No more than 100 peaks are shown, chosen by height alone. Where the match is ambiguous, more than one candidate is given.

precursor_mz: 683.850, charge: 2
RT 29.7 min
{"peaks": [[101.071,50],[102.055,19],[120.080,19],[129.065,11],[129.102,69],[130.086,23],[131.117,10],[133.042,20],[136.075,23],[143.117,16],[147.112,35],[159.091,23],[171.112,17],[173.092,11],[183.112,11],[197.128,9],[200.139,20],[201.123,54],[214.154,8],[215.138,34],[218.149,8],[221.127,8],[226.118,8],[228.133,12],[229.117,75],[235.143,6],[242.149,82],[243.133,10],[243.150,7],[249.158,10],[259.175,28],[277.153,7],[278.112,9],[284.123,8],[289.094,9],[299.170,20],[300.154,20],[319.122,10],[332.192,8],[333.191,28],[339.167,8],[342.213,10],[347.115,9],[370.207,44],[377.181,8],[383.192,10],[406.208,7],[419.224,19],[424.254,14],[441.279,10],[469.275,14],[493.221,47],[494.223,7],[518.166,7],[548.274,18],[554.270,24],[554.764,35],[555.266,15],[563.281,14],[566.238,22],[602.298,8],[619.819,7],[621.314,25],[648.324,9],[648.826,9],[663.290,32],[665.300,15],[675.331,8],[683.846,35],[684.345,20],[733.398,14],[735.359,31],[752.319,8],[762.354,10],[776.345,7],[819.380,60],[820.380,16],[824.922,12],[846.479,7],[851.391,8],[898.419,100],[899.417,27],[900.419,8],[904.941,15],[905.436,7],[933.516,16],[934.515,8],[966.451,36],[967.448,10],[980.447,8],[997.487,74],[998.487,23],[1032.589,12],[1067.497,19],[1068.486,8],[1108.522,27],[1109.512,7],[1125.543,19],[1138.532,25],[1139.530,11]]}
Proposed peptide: AGLQVYNKC[Carbamidomethyl]WK - 0.99
Elemental formula: C62H95N17O16S
Intensity explained: 57%
Taxon: Homo sapiens
Peak annotations: y6 = 898.419, b3 = 242.149, y7 = 997.487, y1-H2O = 129.102, a2 = 101.071, y3 = 493.221, b4 = 370.207, parent++ = 683.846, y1 = 147.112, y8-NH3++ = 554.764, y5 = 735.359, y2 = 333.191, y6 isotope = 899.417, y8-NH3 = 1108.522, y4 = 621.314, y1-NH3 = 130.086, Imm-W = 159.091, Imm-Y = 136.075, y7 isotope = 998.487, YNKC[Carbamidomethyl] internal = 566.238, GLQ internal = 299.170, QV-CO internal = 200.139, parent++ isotope = 684.345, Imm-C(cam) = 133.042, y8 = 1125.543, GL internal = 171.112, GL-CO internal = 143.117, y8-NH3++ isotope = 555.266, b5 = 469.275, y8++ = 563.281, QV internal = 228.133, b2 = 129.065, a4 = 342.213, C[Carbamidomethyl]W-CO internal = 319.122, a5 = 441.279, C[Carbamidomethyl]W internal = 347.115, y10++ = 648.324, YN internal = 278.112, y10++ isotope = 648.826, a3 = 214.154, VYN internal = 377.181, y6 2nd isotope = 900.419, parent-NH3++ = 675.331, YNK internal = 406.208, y3 isotope = 494.223, b3 isotope = 243.150, y9++ = 619.819

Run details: Material from Homo sapiens was analysed. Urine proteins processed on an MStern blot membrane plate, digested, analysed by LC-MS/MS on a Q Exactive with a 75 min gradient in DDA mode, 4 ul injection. Conditions of this sample: material: urine; method: MStern blot, Q Exactive, 75 min gradient, DDA. The protein sample was treated with trypsin for digestion. Ion dissociation was performed by HCD.